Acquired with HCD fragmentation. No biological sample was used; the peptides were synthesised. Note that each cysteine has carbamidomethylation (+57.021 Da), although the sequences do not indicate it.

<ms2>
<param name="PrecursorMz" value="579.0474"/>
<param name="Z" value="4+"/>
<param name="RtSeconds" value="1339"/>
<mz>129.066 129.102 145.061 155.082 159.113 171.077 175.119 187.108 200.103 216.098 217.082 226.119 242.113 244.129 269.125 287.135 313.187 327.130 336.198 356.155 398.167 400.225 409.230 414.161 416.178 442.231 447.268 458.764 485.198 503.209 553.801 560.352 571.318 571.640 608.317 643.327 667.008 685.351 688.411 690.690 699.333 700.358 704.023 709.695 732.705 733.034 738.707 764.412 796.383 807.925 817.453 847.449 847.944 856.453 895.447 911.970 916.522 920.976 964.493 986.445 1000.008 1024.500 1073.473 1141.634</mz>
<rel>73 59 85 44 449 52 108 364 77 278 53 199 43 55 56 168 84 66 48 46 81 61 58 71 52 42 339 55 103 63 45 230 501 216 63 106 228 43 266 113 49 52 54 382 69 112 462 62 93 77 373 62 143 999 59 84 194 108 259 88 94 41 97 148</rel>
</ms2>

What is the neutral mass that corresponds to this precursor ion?
2312.160 Da, found by subtracting 1.00728 from the m/z and multiplying the difference by 4.

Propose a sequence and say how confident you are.
VSGAASEPSKEEPQVEQLGSKR, near certain

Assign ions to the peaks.
- GA internal, 129.066
- SG internal, 145.061
- a2, 159.113
- y1, 175.119
- b2, 187.108
- GAA internal, 200.103
- SGA internal, 216.098
- SE internal, 217.082
- b3-H2O, 226.119
- b3, 244.129
- SGAA internal, 287.135
- PSK internal, 313.187
- y6-NH3 2+, 336.198
- y7-H2O 2+, 400.225
- y7 2+, 409.230
- EPSK internal, 442.231
- y4, 447.268
- y8 2+, 458.764
- y5, 560.352
- y10 2+, 571.318
- y17 3+, 643.327
- y18 3+, 667.008
- y6, 688.411
- y19 3+, 690.690
- b8, 699.333
- y12 2+, 700.358
- y20 3+, 709.695
- y21 3+, 738.707
- y13 2+, 764.412
- y14 2+, 807.925
- y7, 817.453
- y15-H2O 2+, 847.449
- y15-NH3 2+, 847.944
- y15 2+, 856.453
- y16-H2O 2+, 911.970
- y8, 916.522
- y16 2+, 920.976
- y17 2+, 964.493
- y18 2+, 1000.008
- y10, 1141.634

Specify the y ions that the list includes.
y1, y4, y5, y6, y7, y8, y10, y12, y13, y14, y15, y16, y17, y18, y19, y20 and y21.

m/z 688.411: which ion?
Peak at m/z 688.411, assigned y6: the last 6 residues (QLGSKR), charge 1+.

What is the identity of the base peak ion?
The annotation at m/z 856.453 is y15 2+, which stands for the last 15 residues (PSKEEPQVEQLGSKR), charge 2+.